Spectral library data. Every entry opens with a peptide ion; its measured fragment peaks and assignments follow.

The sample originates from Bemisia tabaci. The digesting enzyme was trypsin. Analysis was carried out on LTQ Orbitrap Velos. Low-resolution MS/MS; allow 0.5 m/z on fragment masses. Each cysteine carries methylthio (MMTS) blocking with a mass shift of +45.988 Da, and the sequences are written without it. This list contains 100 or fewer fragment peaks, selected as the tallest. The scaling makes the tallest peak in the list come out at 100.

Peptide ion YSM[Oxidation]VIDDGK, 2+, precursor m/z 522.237
peak 175.10 2
peak 178.16 4
peak 204.15 9 <y2>
peak 223.16 8 <a2>
peak 228.19 2
peak 246.25 3
peak 250.18 3
peak 251.20 8 <b2>
peak 294.37 2
peak 319.42 10 <y3>
peak 334.41 2
peak 347.44 3
peak 360.51 2
peak 365.64 2
peak 371.58 2
peak 375.52 3
peak 376.59 2
peak 380.34 9
peak 383.69 2
peak 389.52 2
peak 394.47 1
peak 396.32 2
peak 397.56 18 <y7^2>
peak 398.40 16
peak 399.41 2
peak 408.43 3
peak 416.44 2
peak 425.44 2
peak 429.38 2
peak 431.90 1
peak 434.36 27 <y4>
peak 435.43 3 <y4 isotope>
peak 440.79 7
peak 441.46 2
peak 460.48 2
peak 464.21 2
peak 464.98 5
peak 465.96 2
peak 469.40 9
peak 470.47 2
peak 472.92 4
peak 477.41 2
peak 479.31 3 <b4-H2O>
peak 481.42 5
peak 487.11 2
peak 488.29 2
peak 489.51 3
peak 490.44 19
peak 492.66 4
peak 493.43 2
peak 494.48 1
peak 495.82 2
peak 496.59 2
peak 497.27 17 <b4>
peak 498.31 4 <b4 isotope>
peak 499.53 4
peak 500.33 2
peak 501.53 2
peak 502.28 2
peak 503.33 7
peak 504.44 19
peak 505.24 7
peak 507.92 2
peak 509.67 2
peak 510.37 3
peak 513.29 100 <p-H2O^2>
peak 514.25 8
peak 546.42 3
peak 547.25 43 <y5>
peak 548.23 6 <y5 isotope>
peak 556.27 2
peak 562.35 2
peak 582.29 3
peak 585.15 2
peak 592.30 4 <b5-H2O>
peak 610.24 10 <b5>
peak 611.33 2 <b5 isotope>
peak 618.23 3
peak 646.33 38 <y6>
peak 647.38 11 <y6 isotope>
peak 675.01 3
peak 681.10 2
peak 707.30 2
peak 725.27 6 <b6>
peak 726.28 2 <b6 isotope>
peak 729.45 3
peak 765.39 7
peak 766.43 2
peak 776.50 2
peak 793.35 37 <y7>
peak 794.34 9 <y7 isotope>
peak 797.27 4
peak 816.39 2
peak 822.32 2 <b7-H2O>
peak 823.32 2
peak 840.27 8 <b7>
peak 841.30 2 <b7 isotope>
peak 880.32 14 <y8>
peak 881.31 5 <y8 isotope>
peak 890.31 2
Match confidence: firm, 99%

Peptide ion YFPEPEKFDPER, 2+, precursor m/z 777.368
peak 227.12 1
peak 283.32 5
peak 311.33 2
peak 355.51 3
peak 384.59 1
peak 401.45 44 <y3>
peak 402.39 5 <y3 isotope>
peak 453.39 1
peak 509.40 24 <y8^2>
peak 516.08 2 <y4>
peak 518.25 1
peak 537.26 2
peak 548.34 4
peak 549.31 2
peak 564.64 2
peak 573.71 1
peak 581.33 2
peak 602.68 2
peak 603.33 2
peak 604.33 4
peak 613.48 1
peak 617.34 4
peak 618.41 1
peak 622.43 100 <y10^2>
peak 623.17 1
peak 628.28 2
peak 650.95 1
peak 663.28 5 <y5>
peak 664.36 2 <y5 isotope>
peak 669.89 4
peak 672.22 16
peak 678.55 1
peak 682.14 2
peak 696.04 7 <y11^2>
peak 710.35 1
peak 712.46 2
peak 719.45 1
peak 728.45 2
peak 732.75 1
peak 733.37 3
peak 734.36 2
peak 735.47 1
peak 744.57 2
peak 745.30 1
peak 746.18 1
peak 747.16 2
peak 748.44 3
peak 749.33 5
peak 750.47 1
peak 755.16 3
peak 756.11 2
peak 758.19 3
peak 759.38 8
peak 760.36 2
peak 761.63 4
peak 762.98 3
peak 764.42 1
peak 765.37 5
peak 766.11 1
peak 767.71 4
peak 768.54 7
peak 791.35 4 <y6>
peak 831.71 3
peak 843.26 13
peak 844.28 4
peak 866.53 1
peak 877.71 1
peak 886.71 2
peak 893.43 2
peak 896.26 5
peak 911.46 1
peak 912.34 1
peak 926.46 1
peak 931.76 9
peak 935.50 2
peak 936.49 1
peak 959.32 1
peak 986.07 1
peak 987.41 2
peak 990.35 1
peak 996.17 8
peak 999.64 1
peak 1007.47 3
peak 1008.48 2
peak 1017.34 30 <y8>
peak 1018.34 12 <y8 isotope>
peak 1038.31 2
peak 1043.38 1
peak 1052.83 2
peak 1062.50 2
peak 1069.32 1
peak 1081.23 2
peak 1109.75 1
peak 1146.41 2 <y9>
peak 1147.46 1 <y9 isotope>
peak 1153.36 43 <b9>
peak 1154.38 22 <b9 isotope>
peak 1243.39 17 <y10>
peak 1244.41 10 <y10 isotope>
peak 1379.41 1
Match confidence: firm, 99%

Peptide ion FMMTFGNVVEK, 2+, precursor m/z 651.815
peak 203.11 6
peak 251.23 14 <a2>
peak 276.20 8 <y2>
peak 279.27 13 <b2>
peak 375.39 5
peak 409.45 4
peak 410.44 6
peak 411.45 6
peak 480.41 5
peak 483.39 4
peak 499.33 4
peak 503.64 4
peak 510.25 6
peak 511.18 8 <b4>
peak 512.76 19 <y9^2>
peak 537.39 4
peak 539.14 4
peak 544.70 10
peak 548.29 4
peak 549.26 4
peak 552.25 9
peak 566.41 4
peak 569.27 5
peak 578.38 5
peak 581.24 6
peak 584.39 4
peak 587.15 6
peak 588.39 29 <y5>
peak 590.35 6
peak 595.99 5
peak 603.40 5
peak 605.60 5
peak 609.26 4
peak 613.87 8
peak 619.40 6
peak 621.40 5
peak 624.36 7
peak 629.28 6
peak 630.46 5
peak 631.92 6
peak 633.22 4
peak 634.18 19
peak 635.05 16
peak 636.05 10
peak 637.59 6
peak 639.59 7
peak 640.37 19 <b5-H2O>
peak 641.35 11
peak 642.94 100 <p-H2O^2>
peak 643.89 13
peak 645.30 33 <y6>
peak 646.40 4 <y6 isotope>
peak 679.39 5
peak 686.60 6
peak 693.33 5
peak 698.39 5
peak 702.14 27
peak 702.81 10
peak 713.65 5
peak 714.55 5
peak 722.56 8
peak 726.19 5
peak 732.14 7
peak 733.36 8
peak 736.53 6
peak 737.54 4
peak 738.42 4
peak 739.31 7
peak 740.34 4
peak 745.38 4
peak 749.81 5
peak 758.97 52
peak 761.70 6
peak 769.55 5
peak 780.34 13
peak 781.33 6
peak 786.57 5
peak 792.43 28 <y7>
peak 793.41 12 <y7 isotope>
peak 800.77 5
peak 802.62 5
peak 826.43 4
peak 831.47 5
peak 832.33 5
peak 840.51 48
peak 851.53 6
peak 867.21 6
peak 875.82 39
peak 876.47 23 <y8-NH3>
peak 893.39 30 <y8>
peak 894.34 16 <y8 isotope>
peak 895.33 6
peak 928.24 4 <b8>
peak 981.41 8
peak 1024.39 49 <y9>
peak 1025.31 33 <y9 isotope>
peak 1026.32 9
peak 1027.29 5
peak 1036.64 5
peak 1156.40 5 <b10>
Match confidence: firm, 99%

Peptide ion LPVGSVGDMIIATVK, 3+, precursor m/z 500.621
peak 227.20 1
peak 257.26 1
peak 266.37 7
peak 310.48 1
peak 315.58 2
peak 323.14 10 <y6^2>
peak 347.52 8
peak 369.53 1
peak 385.55 1
peak 387.51 2
peak 388.52 5
peak 390.82 2
peak 400.57 3
peak 405.65 3
peak 414.65 1
peak 417.55 1
peak 418.47 26
peak 419.74 9 <b9-H2O^2>
peak 420.42 3
peak 426.33 2
peak 428.86 6
peak 429.57 3
peak 443.40 3
peak 445.95 2
peak 450.80 1
peak 454.24 1
peak 455.40 1
peak 456.48 1
peak 457.22 3
peak 458.53 2
peak 462.45 14
peak 465.44 2
peak 466.42 2
peak 471.47 14
peak 472.31 4
peak 473.40 2
peak 476.23 9 <b10-H2O^2>
peak 477.14 2
peak 478.34 1
peak 482.34 7
peak 483.32 6
peak 485.35 47 <b10^2>
peak 486.30 4
peak 488.39 1
peak 490.68 3
peak 491.42 4
peak 492.43 2
peak 513.35 4
peak 516.28 2
peak 526.53 1
peak 531.30 100 <y5>
peak 532.34 16 <y5 isotope>
peak 534.43 2
peak 535.47 1
peak 537.79 5
peak 541.84 17 <b11^2>
peak 550.37 2
peak 551.28 2
peak 553.28 2 <b6>
peak 562.96 2
peak 575.59 1
peak 577.34 9 <b12^2>
peak 589.50 3
peak 590.61 4
peak 595.86 2
peak 607.49 3
peak 608.38 2
peak 610.33 2
peak 614.32 2
peak 615.37 1
peak 618.80 3
peak 619.46 1
peak 627.94 4
peak 632.41 2
peak 634.32 1
peak 635.40 2
peak 636.40 1
peak 642.67 2
peak 644.41 27 <y6>
peak 645.42 5
peak 656.20 1
peak 660.36 1
peak 664.63 5
peak 668.51 6
peak 684.92 10 <y14-H2O^2>
peak 685.84 3
peak 689.30 3
peak 690.35 1
peak 696.46 2
peak 725.34 25 <b8>
peak 726.34 5 <b8 isotope>
peak 775.43 2
peak 784.43 2
peak 805.91 2
peak 838.39 2
peak 856.35 55 <b9>
peak 857.33 15 <b9 isotope>
peak 951.41 2
peak 969.42 17 <b10>
peak 970.44 5 <b10 isotope>
Match confidence: firm, 99%